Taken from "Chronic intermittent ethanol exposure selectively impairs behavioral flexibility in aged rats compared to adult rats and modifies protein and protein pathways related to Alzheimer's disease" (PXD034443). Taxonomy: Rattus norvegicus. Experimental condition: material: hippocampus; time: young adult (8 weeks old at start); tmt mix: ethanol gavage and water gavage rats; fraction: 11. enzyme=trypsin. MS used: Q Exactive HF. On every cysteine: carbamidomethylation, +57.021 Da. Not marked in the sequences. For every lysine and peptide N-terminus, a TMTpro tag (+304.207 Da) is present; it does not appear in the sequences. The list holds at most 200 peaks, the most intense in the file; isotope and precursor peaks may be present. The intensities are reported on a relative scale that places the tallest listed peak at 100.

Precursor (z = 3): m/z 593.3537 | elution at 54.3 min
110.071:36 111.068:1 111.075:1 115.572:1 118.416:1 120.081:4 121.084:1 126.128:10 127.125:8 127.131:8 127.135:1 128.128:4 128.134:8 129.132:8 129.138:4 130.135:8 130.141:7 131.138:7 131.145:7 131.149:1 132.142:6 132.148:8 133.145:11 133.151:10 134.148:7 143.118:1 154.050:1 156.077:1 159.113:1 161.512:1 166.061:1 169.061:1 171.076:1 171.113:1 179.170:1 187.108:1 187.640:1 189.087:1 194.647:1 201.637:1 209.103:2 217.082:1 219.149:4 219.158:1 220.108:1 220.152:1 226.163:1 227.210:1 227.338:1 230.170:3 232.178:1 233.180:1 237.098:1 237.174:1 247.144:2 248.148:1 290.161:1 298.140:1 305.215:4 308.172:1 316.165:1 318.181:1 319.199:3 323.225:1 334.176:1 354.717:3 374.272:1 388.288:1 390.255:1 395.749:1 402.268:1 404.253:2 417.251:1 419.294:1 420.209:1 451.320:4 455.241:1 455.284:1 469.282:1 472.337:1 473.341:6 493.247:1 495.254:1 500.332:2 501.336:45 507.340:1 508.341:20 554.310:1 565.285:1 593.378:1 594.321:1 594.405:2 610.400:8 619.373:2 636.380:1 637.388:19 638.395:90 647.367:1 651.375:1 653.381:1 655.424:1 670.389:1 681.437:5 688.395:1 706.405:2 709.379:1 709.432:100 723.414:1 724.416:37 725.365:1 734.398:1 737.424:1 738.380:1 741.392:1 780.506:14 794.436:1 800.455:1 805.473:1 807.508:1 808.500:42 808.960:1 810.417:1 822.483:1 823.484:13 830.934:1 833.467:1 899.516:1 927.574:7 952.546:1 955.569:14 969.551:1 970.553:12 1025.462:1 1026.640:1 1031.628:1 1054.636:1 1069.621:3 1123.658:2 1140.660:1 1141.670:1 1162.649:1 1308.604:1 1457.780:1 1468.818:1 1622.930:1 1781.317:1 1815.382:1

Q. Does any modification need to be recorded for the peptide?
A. No.

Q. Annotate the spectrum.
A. 451.32 y1 +K; 226.16 y1²⁺; 508.34 y2 +G; 637.39 y3 +E; 319.20 y3²⁺; 724.42 y4 +S; 823.48 y5 +V; 970.55 y6 +F; 1069.62 y7 +V; 1140.66 y8 +A; 402.27 b1 +P; 501.34 b2 +V; 638.40 b3 +H; 709.43 b4 +A; 808.50 b5 +V; 955.57 b6 +F; 1054.64 b7 +V; 619.37 y3-H2O; 706.41 y4-H2O; 805.47 y5-H2O; 952.55 y6-H2O; 395.75 b5-H2O²⁺; 469.28 b6-H2O²⁺; 1123.66 b8-H2O; 374.27 a1; 473.34 a2; 610.40 a3; 681.44 a4; 780.51 a5; 927.57 a6; 1026.64 a7; 143.12 internal AV-CO; 159.11 internal VS-CO; 171.11 internal AV; 187.11 internal VS; 189.09 internal SE-CO; 209.10 internal HA; 217.08 internal SE; 219.15 internal VF-CO; 247.14 internal VF; 308.17 internal VHA; 316.17 internal FVS-H2O; 318.18 internal AVF; 334.18 internal FVS; 417.25 internal AVFV; 455.24 internal HAVF; 110.07 H immonium; 120.08 F immonium; 305.22 tag ion; 126.13 reporter; 127.13 reporter; 127.13 reporter; 127.14 reporter; 128.13 reporter; 128.13 reporter; 129.13 reporter; 129.14 reporter; 130.14 reporter; 130.14 reporter; 131.14 reporter; 131.15 reporter; 131.15 reporter; 132.14 reporter; 132.15 reporter; 133.15 reporter; 133.15 reporter; 134.15 reporter; 111.08 H immonium isotope; 121.08 F immonium isotope; 220.15 internal VF-CO isotope; 248.15 internal VF isotope; 1141.67 y8 isotope

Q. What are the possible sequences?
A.
1) PVHAVFVSEGK: confident, 99%